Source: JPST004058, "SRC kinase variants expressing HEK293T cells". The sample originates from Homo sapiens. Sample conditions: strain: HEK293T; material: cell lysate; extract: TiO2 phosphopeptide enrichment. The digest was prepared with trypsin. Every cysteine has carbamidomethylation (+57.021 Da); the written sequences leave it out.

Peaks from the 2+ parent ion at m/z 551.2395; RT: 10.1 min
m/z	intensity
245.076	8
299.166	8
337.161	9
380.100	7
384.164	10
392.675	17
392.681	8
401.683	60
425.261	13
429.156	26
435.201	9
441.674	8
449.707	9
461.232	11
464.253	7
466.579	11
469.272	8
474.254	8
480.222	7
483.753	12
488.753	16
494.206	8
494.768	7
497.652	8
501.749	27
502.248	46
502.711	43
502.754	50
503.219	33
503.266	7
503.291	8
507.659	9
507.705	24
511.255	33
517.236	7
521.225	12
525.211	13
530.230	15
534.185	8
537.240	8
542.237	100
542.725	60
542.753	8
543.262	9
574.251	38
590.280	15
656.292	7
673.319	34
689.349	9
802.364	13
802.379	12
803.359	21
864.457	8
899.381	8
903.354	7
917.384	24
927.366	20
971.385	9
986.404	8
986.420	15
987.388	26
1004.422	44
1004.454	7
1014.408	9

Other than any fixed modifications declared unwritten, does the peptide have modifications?
Yes, namely phosphorylation on Y6.

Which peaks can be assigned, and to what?
int. DE = 245.076; y(4)^2 = 337.161; y(5)-H2O^2 = 392.681; y(5)^2 = 401.683; b(4) = 429.156; y(7)-NH3^2 = 494.206; precursor-H3PO4^2 = 502.248; y(7)^2 = 502.711; precursor-H3PO4^2 isotope = 502.754; precursor-H2O^2 = 542.237; precursor-NH3^2 = 542.725; y(3) = 574.251; y(4)-NH3 = 656.292; y(4) = 673.319; y(5) = 802.364; y(6)-H2O = 899.381; y(6) = 917.384; b(7) = 927.366; y(7)-H2O = 986.404; y(7)-NH3 = 987.388; y(7) = 1004.422

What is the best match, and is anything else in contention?
PSDEVY(+79.97)RR (99%)

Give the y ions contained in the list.
y3, y4, y5, y6 and y7.

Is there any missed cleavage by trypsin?
The enzyme failed to cut after R7, giving a count of 1.

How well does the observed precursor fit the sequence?
Theoretical m/z = 551.2399, thus error = -0.7 ppm.

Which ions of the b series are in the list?
b4 and b7.